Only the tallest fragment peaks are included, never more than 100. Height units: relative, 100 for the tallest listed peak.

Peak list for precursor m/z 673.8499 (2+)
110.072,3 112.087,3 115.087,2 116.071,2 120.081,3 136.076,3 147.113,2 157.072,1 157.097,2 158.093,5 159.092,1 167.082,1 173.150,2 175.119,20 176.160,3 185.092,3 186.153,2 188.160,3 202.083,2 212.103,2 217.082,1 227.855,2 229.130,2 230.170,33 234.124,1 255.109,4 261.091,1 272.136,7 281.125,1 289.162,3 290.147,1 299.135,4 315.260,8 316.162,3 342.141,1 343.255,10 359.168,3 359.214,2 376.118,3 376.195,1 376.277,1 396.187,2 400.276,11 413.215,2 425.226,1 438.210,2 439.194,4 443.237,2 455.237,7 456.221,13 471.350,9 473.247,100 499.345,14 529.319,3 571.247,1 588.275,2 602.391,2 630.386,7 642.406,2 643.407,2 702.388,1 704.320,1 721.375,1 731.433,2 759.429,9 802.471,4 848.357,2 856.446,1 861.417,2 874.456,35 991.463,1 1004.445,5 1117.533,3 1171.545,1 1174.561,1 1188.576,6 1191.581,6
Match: (tmt)-LGVMEDPSNR
Est. probability: 0.99
Modified residues: a TMT 6/10/11-plex tag on the N-terminus | Matched intensity: 77% | Bonds covered: 9 of 9 | Organism: Drosophila melanogaster | Residues the ladder does not order: none
Fragment assignments: {"175.12": "y1", "289.16": "y2", "376.20": "y3", "473.25": "y4", "588.28": "y5", "848.36": "y7", "1004.45": "y9", "343.26": "b1", "400.28": "b2", "499.35": "b3", "630.39": "b4", "759.43": "b5", "874.46": "b6", "158.09": "y1-NH3", "272.14": "y2-NH3", "455.24": "y4-H2O", "456.22": "y4-NH3", "571.25": "y5-NH3", "856.45": "b6-H2O", "315.26": "a1", "471.35": "a3", "602.39": "a4", "731.43": "a5", "157.10": "internal GV", "167.08": "internal PS-H2O", "185.09": "internal PS", "202.08": "internal SN", "261.09": "internal ME", "281.13": "internal PSN-H2O", "299.14": "internal PSN", "376.12": "internal MED", "112.09": "immonium R-NH3", "230.17": "whole tag"}

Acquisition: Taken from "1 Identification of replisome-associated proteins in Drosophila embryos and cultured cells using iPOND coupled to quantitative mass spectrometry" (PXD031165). Organism of origin: Drosophila melanogaster. Conditions of this sample: extract: iPOND streptavidin pull-down of EdU-labelled nascent chromatin; multiplexed conditions: EdU pulse and thymidine chase replicates. The proteins underwent trypsin digestion. Frag. method: HCD.